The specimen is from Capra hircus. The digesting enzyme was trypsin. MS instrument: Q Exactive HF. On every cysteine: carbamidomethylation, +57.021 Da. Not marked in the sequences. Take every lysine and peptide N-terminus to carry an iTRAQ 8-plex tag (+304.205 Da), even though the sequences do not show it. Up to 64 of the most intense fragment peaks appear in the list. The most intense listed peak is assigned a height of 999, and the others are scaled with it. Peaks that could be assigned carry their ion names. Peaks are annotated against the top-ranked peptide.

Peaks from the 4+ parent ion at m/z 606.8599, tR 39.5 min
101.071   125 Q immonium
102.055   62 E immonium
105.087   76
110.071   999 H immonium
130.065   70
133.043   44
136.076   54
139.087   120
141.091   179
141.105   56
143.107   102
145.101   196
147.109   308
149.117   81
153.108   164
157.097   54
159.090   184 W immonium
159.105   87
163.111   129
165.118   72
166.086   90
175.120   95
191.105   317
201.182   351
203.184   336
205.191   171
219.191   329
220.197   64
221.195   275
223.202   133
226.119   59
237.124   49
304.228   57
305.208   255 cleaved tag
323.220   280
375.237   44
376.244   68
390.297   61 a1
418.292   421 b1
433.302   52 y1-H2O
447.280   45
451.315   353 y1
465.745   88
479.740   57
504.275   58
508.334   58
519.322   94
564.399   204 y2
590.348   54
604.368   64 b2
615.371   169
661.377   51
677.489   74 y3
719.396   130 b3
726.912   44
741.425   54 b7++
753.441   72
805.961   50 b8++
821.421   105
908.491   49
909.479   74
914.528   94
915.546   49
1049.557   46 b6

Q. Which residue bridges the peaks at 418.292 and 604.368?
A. The step is 186.076; tryptophan (W) has residue mass 186.079 and matches it.

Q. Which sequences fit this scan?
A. IWDTTQKEHLLK, 0.99

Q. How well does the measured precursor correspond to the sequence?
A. The error is -8.2 ppm, given a calculated m/z of 606.8649.